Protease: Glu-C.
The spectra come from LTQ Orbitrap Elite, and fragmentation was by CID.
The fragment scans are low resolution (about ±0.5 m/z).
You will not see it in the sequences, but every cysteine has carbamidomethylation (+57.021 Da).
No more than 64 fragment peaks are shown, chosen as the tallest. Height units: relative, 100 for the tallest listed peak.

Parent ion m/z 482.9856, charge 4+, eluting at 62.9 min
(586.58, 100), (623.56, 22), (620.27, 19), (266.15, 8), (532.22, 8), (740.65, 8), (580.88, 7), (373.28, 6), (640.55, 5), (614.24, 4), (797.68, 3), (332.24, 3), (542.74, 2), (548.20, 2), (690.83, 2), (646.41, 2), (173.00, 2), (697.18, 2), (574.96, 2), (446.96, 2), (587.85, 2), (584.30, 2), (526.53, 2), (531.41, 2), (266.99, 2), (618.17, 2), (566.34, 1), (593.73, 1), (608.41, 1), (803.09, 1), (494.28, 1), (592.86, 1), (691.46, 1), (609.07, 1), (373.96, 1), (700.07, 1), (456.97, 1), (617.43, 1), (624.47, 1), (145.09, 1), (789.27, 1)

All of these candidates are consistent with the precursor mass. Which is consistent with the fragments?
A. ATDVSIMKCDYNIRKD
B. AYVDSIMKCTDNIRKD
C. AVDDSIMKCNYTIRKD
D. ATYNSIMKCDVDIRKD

D: ATYNSIMKCDVDIRKD.

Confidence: 99%
Peak assignments: y14+++ = 586.58; y15+++ = 620.27; y4++ = 266.15; y13+++ = 532.22; y12++ = 740.65; y6++ = 373.28; y10++ = 640.55; y13++ = 797.68; b12-H2O++ = 690.83; y5 = 646.41; b2 = 173.00; y11++ = 697.18; y9++ = 574.96